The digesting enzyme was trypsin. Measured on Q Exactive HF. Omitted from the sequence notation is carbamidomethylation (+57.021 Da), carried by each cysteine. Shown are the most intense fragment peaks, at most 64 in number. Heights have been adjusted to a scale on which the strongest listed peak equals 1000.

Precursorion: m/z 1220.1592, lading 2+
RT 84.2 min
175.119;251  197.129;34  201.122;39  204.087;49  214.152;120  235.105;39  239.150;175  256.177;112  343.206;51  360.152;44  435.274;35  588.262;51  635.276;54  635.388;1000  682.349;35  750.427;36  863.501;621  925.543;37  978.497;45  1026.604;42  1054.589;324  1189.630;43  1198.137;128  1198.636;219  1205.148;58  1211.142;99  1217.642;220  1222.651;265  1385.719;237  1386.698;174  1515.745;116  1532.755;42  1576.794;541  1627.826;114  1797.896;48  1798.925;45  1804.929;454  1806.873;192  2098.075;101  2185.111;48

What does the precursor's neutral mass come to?
Neutral mass = 2 × (m/z − 1.00728) = 2438.304 Da.

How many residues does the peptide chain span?
It contains 21 residues.

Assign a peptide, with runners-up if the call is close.
VRSPTTGIIEYPFDLDSIIFR
Estimated probability: 0.90

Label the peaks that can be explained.
175.119	y1
201.122	internal SI
239.150	b2-NH3
256.177	b2
343.206	b3
435.274	y3
635.388	y5
682.349	b7-NH3
750.427	y6
863.501	y7
925.543	b9
1054.589	b10
1211.142	prec-H2O 2+
1217.642	b11
1222.651	y10
1385.719	y11
1576.794	b14
1627.826	y13
1804.929	b16

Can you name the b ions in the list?
b2, b3, b9, b10, b11, b14 and b16.

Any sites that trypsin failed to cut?
Cleavage did not occur after R2; the total is 1.